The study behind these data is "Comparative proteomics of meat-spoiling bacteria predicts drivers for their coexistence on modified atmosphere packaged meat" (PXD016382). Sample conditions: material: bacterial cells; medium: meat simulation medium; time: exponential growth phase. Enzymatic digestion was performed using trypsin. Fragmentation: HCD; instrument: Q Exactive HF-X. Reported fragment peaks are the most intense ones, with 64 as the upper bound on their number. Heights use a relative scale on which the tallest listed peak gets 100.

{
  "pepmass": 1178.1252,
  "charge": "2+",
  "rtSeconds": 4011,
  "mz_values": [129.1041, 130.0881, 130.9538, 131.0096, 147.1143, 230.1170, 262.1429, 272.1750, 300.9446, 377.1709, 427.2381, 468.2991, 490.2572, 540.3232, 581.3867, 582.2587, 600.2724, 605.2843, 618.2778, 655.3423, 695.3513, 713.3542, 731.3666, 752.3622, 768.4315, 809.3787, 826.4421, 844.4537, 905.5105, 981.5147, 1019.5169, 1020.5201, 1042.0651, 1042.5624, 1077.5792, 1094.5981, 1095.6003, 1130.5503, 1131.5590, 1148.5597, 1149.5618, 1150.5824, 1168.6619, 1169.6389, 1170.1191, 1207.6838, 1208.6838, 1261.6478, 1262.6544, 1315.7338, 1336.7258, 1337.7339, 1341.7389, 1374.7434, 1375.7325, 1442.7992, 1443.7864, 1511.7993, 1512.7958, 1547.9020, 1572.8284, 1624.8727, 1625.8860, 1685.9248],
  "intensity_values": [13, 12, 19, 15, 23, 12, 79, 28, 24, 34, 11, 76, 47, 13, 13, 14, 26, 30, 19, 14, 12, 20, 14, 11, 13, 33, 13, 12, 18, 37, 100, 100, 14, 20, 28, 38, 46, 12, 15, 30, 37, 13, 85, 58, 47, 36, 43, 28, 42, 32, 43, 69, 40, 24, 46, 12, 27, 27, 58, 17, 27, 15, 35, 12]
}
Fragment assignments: [(147.1143, "y1 +K"), (262.1429, "y2 +D"), (377.1709, "y3 +D"), (490.2572, "y4 +L"), (605.2843, "y5 +D"), (752.3622, "y6 +F"), (809.3787, "y7 +G"), (1019.5169, "y9 +PL"), (1148.5597, "y10 +E"), (1261.6478, "y11 +I"), (1374.7434, "y12 +L"), (1511.7993, "y13 +H"), (1624.8727, "y14 +L"), (618.2778, "b7"), (731.3666, "b8 +I"), (844.4537, "b9 +L"), (981.5147, "b10 +H"), (1094.5981, "b11 +L"), (1207.6838, "b12 +I"), (1336.7258, "b13 +E"), (129.1041, "y1-H2O"), (130.0881, "y1-NH3"), (1130.5503, "y10-H2O"), (600.2724, "b7-H2O"), (713.3542, "b8-H2O"), (826.4421, "b9-H2O"), (230.1170, "internal TAG"), (1020.5201, "y9 isotope"), (1095.6003, "b11 isotope"), (1131.5590, "y10-H2O isotope"), (1149.5618, "y10 isotope"), (1208.6838, "b12 isotope"), (1262.6544, "y11 isotope"), (1337.7339, "b13 isotope")]
Peptide: TTAGTDAILHLIEPLGFDLDDK
Probability correct: 99%
Also possible: n/a
Share of listed intensity explained: 58%; Cleavages seen: 14 of 21; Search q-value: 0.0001; Stretches of unproven order: T1-A7, P14-L15